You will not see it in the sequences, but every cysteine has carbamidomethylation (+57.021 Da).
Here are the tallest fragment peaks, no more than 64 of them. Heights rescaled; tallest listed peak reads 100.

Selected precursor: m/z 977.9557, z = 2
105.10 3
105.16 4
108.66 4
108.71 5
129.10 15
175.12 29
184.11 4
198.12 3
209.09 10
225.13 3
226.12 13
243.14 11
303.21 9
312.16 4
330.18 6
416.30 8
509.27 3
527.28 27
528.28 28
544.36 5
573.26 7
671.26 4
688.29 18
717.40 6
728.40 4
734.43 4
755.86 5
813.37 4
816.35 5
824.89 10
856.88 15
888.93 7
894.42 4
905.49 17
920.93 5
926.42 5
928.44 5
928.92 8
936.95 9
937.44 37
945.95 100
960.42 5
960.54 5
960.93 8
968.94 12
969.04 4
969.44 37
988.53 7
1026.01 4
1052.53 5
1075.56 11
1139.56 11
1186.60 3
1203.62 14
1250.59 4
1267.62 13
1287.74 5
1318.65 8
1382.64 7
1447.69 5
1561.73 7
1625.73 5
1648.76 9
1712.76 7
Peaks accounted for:
175.12,y1
303.21,y2
416.30,y3
544.36,y4
734.43,y5
905.49,y7
1052.53,y8
1139.56,y9
1267.62,y10
1382.64,y11
1625.73,y13
813.37,y13^2+
1712.76,y14
856.88,y14^2+
920.93,y15^2+
243.14,b2
330.18,b3
573.26,b5
688.29,b6
816.35,b7
717.40,y5-NH3
988.53,y8-CH4SO
1075.56,y9-CH4SO
1203.62,y10-CH4SO
1250.59,y10-NH3
1318.65,y11-CH4SO
1447.69,y12-CH4SO
1561.73,y13-CH4SO
1648.76,y14-CH4SO
824.89,y14-CH4SO^2+
888.93,y15-CH4SO^2+
225.13,b2-H2O
226.12,b2-NH3
312.16,b3-H2O
671.26,b6-NH3
945.95,precursor-CH4SO^2+
969.44,precursor-NH3^2+
Call: NKSNEDQSM[Oxidation]GNW[Trp->Kynurenin]QIKR 90%
Mods: oxidation on M9 and oxidation to kynurenine on W12 | Precursor mass error: +0.3 ppm | Matched intensity: 66% | Source protein: Prelamin-A/C (LMNA, P02545) | Organism: Homo sapiens | Observed mass: 1953.897 Da

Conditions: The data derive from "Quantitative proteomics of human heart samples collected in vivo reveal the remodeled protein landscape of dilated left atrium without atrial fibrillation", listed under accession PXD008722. The sample was prepared from Homo sapiens. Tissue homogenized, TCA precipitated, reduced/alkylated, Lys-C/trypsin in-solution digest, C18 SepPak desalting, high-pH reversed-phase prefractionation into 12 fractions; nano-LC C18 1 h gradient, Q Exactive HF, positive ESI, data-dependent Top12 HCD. The sample: material: right atrium biopsy; clinical group: mitral valve regurgitation; fraction: 9. The proteins had been digested by trypsin. Fragmentation | HCD.